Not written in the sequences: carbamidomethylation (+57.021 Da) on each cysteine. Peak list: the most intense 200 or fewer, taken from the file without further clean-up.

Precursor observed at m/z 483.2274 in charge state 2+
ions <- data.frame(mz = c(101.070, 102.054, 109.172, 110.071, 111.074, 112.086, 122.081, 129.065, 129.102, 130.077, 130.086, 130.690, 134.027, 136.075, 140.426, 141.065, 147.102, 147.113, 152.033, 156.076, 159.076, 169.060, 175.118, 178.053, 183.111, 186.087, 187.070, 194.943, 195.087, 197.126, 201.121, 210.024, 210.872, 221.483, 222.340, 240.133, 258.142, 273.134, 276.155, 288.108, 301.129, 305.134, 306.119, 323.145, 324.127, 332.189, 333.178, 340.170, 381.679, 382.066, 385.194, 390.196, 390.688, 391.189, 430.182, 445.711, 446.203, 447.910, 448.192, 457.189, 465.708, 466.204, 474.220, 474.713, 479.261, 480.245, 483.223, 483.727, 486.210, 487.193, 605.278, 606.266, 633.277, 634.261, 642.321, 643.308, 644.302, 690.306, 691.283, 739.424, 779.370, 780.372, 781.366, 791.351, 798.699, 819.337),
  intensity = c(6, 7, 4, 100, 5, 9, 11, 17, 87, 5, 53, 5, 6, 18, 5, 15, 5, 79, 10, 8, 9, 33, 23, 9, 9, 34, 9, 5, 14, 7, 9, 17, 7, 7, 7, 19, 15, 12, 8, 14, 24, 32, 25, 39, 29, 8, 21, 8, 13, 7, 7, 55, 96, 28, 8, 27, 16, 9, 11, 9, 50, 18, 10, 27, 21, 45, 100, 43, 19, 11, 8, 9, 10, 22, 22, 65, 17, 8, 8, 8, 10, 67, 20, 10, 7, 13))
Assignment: GQHYFGQ(deam)K
Conf.: confident
Competing matches: n/a
Modified residues: deamidation on Q7 | Theoretical neutral mass: 964.4403 Da | Mass error: -0.0 ppm | Intensity explained: 56% | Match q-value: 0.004 | Protein match: Semenogelin-2 (SEMG2, Q02383) | Taxon: Homo sapiens | Measured neutral mass: 964.440 Da
Assigned peaks: immonium Q at 101.070, immonium H at 110.071, immonium H isotope at 111.074, y_1-18 at 129.102, y_1-17 at 130.086, immonium Y at 136.075, y_1 at 147.113, GQ(deam)-28 internal at 159.076, b_2-17 at 169.060, b_2 at 186.087, GQ(deam) internal at 187.070, y_2-18 at 258.142, HY-28 internal at 273.134, y_2 at 276.155, HY internal at 301.129, b_3-18 at 305.134, b_3-17 at 306.119, b_3 at 323.145, y_3 at 333.178, y_6^2+ at 390.688, y_6^2+ isotope at 391.189, y_7-17^2+ at 446.203, parent-18^2+ at 474.220, parent-17^2+ at 474.713, y_4 at 480.245, b_4 at 486.210, b_5 at 633.277, y_5 at 643.308, b_6 at 690.306, y_6 at 780.372, a_7 at 791.351, b_7 at 819.337

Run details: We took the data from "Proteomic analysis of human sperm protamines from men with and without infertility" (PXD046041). This one is from Homo sapiens. Recorded for this sample: material: sperm; extract: acid-extracted protamines, gel bands of protamine 1 and 2. Proteins were cut into peptides with trypsin. The instrument in this experiment was Orbitrap Fusion Lumos.